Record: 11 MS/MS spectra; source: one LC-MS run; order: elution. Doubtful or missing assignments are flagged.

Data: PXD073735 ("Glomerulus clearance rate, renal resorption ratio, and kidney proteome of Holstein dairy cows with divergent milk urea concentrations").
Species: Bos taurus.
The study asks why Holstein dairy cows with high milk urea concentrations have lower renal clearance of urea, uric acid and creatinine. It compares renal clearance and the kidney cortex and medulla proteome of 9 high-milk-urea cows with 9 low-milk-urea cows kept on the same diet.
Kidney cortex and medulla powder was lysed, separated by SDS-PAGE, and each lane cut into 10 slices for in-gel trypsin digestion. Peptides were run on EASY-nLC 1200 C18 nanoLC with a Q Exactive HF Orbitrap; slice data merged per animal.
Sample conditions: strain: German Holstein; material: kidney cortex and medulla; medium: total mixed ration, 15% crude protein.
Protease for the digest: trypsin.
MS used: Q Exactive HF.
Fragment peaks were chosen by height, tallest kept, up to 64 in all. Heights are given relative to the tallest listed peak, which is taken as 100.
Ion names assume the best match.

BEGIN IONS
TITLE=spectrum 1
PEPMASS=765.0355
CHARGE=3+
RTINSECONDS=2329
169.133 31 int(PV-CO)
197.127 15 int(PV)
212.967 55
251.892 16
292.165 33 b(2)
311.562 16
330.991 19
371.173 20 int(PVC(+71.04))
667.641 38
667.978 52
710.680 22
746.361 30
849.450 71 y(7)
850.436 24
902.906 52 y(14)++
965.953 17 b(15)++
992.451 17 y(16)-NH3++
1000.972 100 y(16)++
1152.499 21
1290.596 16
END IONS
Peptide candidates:
  YKPVC(+71.04)NQVEC(+71.04)HPYLNQSK selected as M+1 (tentative, 60%)

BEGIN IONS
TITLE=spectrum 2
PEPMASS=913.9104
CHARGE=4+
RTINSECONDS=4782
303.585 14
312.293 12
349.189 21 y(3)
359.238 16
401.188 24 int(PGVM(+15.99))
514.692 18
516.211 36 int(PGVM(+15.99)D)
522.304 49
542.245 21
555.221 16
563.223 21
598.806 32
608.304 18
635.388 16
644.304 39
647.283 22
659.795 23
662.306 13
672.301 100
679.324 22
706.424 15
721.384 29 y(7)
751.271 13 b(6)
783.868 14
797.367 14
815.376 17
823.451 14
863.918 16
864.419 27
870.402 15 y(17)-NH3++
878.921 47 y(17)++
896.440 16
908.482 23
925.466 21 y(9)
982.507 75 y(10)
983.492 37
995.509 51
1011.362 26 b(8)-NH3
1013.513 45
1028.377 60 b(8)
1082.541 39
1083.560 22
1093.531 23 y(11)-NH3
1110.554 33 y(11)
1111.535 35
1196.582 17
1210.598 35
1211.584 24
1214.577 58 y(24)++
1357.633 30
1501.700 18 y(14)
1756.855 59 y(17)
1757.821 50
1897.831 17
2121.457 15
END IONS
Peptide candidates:
  C(+71.04)WSSDTYNPVPGVM(+15.99)DGVPSANNYQGGFGTTLMAK selected as M+1 (tentative, 50%)
  C(+71.04)WSSDTYNPVP(+15.99)GVMDGVPSANNYQGGFGTTLMAK selected as M+1 (speculative, 35%)

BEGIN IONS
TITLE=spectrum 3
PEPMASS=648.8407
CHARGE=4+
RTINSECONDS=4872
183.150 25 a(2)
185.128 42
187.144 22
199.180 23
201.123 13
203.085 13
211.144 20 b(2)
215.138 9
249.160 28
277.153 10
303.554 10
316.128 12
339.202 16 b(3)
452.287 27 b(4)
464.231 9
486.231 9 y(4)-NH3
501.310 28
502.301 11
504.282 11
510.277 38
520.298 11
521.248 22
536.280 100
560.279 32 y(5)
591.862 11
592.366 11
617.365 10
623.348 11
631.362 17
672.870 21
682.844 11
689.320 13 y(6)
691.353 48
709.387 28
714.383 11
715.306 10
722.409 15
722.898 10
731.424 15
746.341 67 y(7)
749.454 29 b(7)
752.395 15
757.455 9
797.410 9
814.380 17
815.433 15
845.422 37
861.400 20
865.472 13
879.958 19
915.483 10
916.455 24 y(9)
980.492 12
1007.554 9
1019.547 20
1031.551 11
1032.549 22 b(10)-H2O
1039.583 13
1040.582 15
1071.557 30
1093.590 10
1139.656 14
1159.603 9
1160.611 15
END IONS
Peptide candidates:
  LPQLPVTPGM(+15.99)EGAGVVIAVGEGVNDR selected as M+1 (tentative, 50%)
  LPQLPVTP(+15.99)GMEGAGVVIAVGEGVNDR selected as M+1 (speculative, 35%)

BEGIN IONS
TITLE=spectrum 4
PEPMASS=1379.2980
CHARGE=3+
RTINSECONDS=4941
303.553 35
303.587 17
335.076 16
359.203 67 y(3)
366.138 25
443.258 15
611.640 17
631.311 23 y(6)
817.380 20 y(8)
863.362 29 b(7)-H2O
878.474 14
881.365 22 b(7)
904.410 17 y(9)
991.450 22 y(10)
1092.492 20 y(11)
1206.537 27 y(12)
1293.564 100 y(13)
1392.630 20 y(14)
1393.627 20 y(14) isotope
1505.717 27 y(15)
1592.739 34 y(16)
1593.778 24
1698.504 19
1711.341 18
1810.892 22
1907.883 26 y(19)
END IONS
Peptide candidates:
  MYTDIQEPM(+15.99)LSAAQEQFGGNPFASLVSNTSSGEGSQPSR selected as M+1 (fair, 80%)

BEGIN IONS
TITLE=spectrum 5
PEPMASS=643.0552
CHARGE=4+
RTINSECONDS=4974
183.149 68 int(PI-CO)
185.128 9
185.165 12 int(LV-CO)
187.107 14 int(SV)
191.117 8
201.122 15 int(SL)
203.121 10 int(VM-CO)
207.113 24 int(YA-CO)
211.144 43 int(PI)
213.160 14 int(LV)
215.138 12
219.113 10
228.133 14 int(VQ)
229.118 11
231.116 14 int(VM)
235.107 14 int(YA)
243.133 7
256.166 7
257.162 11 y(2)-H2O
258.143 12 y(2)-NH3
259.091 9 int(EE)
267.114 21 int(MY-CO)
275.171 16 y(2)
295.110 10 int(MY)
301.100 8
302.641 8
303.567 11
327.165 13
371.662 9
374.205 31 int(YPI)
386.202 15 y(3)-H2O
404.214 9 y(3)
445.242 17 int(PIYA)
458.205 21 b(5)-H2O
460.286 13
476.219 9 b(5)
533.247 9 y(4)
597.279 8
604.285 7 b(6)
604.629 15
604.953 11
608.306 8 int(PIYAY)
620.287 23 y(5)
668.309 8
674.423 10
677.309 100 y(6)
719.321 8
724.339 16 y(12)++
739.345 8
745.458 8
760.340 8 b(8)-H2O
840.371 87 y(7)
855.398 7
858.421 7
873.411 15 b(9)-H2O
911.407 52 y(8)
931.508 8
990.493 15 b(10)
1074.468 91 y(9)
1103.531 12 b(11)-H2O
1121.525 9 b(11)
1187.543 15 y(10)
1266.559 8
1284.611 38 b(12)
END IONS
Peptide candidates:
  SAMSVQSSLVMYPIYAYGSEEQK selected as M+1 (firm, 99%)

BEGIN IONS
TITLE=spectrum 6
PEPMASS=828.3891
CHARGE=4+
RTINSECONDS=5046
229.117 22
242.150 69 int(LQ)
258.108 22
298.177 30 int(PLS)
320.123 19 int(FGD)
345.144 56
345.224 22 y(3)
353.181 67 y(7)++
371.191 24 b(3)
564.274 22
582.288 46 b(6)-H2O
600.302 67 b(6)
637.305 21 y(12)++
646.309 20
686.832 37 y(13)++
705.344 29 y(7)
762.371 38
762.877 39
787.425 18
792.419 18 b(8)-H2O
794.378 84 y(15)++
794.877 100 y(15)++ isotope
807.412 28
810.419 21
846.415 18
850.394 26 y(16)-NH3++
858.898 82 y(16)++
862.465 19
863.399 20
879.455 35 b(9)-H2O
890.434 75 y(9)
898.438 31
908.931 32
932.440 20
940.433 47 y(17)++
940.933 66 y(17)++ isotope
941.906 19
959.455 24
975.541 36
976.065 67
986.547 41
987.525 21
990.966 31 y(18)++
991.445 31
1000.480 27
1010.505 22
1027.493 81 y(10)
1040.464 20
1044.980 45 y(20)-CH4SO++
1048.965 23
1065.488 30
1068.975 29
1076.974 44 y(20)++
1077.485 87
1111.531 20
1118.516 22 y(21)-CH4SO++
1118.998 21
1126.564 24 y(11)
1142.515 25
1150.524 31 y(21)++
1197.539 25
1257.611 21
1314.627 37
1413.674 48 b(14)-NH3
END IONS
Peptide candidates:
  ELQAGTPLSLFGDTYESQVM(+15.99)VHGQGSSEGLR selected as M+1 (fair, 65%)
  ELQAGTPLSLFGDTYESQ(+0.98)VM(+15.99)VHGQGSSEGLR (speculative, 15%)

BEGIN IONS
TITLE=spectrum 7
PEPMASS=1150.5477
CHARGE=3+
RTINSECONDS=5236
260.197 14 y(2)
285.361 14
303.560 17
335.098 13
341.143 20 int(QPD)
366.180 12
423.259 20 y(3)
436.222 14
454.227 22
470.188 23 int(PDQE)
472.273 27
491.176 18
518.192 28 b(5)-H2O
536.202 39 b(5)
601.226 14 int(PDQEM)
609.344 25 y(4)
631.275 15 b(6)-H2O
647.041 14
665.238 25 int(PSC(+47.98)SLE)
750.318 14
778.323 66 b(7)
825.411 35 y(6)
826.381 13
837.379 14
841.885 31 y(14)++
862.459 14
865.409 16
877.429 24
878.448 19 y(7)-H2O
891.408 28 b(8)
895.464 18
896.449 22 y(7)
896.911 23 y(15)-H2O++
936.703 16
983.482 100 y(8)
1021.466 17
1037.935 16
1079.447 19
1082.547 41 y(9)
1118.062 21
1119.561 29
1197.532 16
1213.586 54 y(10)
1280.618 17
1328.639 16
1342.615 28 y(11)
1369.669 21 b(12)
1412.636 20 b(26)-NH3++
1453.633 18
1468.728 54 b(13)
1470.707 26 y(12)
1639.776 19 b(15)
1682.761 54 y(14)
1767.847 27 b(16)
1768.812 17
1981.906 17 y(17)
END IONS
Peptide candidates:
  LPSC(+47.98)SLEIIDHIVGNQPDQEMVSASEWYLK (fair, 80%)

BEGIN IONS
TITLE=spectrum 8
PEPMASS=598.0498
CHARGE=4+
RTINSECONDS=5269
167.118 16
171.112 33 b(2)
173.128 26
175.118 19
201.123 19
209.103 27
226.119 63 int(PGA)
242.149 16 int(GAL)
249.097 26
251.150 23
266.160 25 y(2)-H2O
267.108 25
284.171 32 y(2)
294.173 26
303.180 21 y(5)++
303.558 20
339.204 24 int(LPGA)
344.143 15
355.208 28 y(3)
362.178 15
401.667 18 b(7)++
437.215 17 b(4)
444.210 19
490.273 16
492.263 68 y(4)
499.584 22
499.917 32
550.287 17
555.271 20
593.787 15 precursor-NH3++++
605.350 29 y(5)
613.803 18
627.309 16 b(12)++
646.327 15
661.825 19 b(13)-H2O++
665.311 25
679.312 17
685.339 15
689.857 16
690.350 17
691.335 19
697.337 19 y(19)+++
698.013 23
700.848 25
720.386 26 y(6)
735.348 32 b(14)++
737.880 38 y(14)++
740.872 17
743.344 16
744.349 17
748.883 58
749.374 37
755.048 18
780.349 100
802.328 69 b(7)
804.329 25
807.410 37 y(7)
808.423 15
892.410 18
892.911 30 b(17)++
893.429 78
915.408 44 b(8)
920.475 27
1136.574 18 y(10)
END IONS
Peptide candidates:
  AVEHLDDLPGALSELSDLHAHK and a sodium ion in place of a proton (+21.982 Da), position not fixed by the fragments (good, 90%)

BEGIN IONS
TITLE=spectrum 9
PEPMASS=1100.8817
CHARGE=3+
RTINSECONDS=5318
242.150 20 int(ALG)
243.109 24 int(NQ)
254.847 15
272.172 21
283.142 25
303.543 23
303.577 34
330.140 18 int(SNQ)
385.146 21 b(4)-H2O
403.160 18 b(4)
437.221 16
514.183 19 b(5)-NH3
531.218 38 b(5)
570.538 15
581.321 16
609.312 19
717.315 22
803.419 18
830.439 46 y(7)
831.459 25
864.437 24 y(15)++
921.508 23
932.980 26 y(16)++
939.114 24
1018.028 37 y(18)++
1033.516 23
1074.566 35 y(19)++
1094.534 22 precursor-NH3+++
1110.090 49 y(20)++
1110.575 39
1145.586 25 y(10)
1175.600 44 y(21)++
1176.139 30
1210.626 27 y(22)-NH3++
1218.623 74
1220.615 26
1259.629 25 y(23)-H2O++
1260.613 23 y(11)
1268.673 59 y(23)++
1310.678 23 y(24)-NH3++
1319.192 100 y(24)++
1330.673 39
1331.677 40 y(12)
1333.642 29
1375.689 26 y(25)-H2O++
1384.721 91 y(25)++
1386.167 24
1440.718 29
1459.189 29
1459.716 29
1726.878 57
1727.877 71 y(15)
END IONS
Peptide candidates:
  NSSNQMTVSMALGLHPWIAN(+0.98)ISDHQYLAAK selected as M+2 (fair, 70%)
  NSSNQMTVSMALGLHPWIANISDHQYLAAK selected as M+3 (speculative, 20%)

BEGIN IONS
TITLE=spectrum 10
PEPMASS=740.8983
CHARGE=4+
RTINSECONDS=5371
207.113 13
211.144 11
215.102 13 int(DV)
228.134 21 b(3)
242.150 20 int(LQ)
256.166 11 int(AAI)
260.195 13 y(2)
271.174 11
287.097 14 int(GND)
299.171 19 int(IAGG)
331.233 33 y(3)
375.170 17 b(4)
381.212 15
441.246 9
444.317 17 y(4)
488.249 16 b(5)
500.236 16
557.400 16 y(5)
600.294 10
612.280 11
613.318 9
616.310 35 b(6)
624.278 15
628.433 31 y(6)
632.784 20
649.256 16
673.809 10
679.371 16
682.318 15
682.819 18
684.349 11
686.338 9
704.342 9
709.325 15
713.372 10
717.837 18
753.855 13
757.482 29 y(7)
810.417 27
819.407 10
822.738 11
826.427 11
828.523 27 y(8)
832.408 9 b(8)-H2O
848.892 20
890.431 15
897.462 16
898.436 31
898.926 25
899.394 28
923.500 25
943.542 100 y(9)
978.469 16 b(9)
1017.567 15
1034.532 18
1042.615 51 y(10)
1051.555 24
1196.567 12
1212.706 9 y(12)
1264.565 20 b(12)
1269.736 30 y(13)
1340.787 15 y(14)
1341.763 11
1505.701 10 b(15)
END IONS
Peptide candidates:
  VAGM(+15.99)LQSFQGNDVAAIAGGLVDAEALIALK selected as M+2 (firm, 99%)

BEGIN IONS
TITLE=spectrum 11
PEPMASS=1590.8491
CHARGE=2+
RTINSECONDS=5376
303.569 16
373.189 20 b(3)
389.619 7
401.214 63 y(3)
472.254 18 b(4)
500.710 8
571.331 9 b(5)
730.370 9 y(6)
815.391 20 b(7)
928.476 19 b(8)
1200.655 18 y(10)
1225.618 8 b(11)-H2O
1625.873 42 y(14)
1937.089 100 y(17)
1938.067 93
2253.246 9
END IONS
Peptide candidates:
  MIQVVDEIDSIPTLPNLTPLFITIDPER selected as M+1 (good, 90%)